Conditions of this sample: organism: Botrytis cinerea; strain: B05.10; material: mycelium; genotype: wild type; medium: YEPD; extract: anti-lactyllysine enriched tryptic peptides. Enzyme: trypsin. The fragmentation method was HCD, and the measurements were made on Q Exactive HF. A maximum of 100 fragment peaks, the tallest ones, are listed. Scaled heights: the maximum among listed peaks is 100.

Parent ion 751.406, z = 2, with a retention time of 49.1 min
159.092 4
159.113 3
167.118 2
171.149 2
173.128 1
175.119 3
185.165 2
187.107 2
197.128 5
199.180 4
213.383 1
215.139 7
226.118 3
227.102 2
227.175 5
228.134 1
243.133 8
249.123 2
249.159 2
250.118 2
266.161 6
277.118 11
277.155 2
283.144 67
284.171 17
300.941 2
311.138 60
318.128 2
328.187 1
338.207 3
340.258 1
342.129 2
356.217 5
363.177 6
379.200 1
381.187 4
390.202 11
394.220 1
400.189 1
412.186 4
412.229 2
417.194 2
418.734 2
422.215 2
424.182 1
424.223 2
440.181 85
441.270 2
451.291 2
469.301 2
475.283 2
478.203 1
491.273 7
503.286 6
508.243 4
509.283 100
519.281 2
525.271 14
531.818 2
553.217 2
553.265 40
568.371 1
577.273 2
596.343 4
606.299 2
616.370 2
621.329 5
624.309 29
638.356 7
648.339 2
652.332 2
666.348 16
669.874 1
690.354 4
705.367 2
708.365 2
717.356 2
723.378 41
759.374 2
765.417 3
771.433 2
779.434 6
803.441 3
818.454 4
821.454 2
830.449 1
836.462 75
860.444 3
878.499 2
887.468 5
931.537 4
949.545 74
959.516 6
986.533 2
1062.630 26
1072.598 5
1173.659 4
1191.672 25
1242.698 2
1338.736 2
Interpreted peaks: 199.180 [int. II-CO]; 215.139 [int. EI-CO]; 226.118 [int. PQ]; 227.175 [int. II]; 243.133 [int. EI]; 249.123 [int. FE-CO]; 266.161 [y2-H2O]; 277.118 [int. FE]; 283.144 [a2]; 284.171 [y2]; 311.138 [b2]; 328.187 [int. LVD]; 338.207 [int. EII-H2O]; 340.258 [int. IIL]; 356.217 [int. EII]; 363.177 [int. PQH]; 390.202 [int. FEI]; 394.220 [y3-H2O]; 412.186 [a3]; 412.229 [y3]; 418.734 [y7++]; 440.181 [b3]; 441.270 [int. ILVD]; 469.301 [int. EIIL]; 478.203 [int. DPQH]; 491.273 [y4-H2O]; 503.286 [int. FEII]; 509.283 [y4]; 525.271 [a4]; 531.818 [y9++]; 553.265 [b4]; 596.343 [y10++]; 606.299 [y5-H2O]; 624.309 [y5]; 638.356 [a5]; 648.339 [b5-H2O]; 666.348 [b5]; 669.874 [y11++]; 705.367 [y6-H2O]; 723.378 [y6]; 779.434 [b6]; 818.454 [y7-H2O]; 836.462 [y7]; 878.499 [b7]; 931.537 [y8-H2O]; 949.545 [y8]; 1062.630 [y9]; 1173.659 [y10-H2O]; 1191.672 [y10]; 1338.736 [y11]
Plausible peptides:
  YFEIILVDPQHK | 99%
Monoisotopic mass: 1500.7977 Da
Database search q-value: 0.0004
Order taken from the database: H11-K12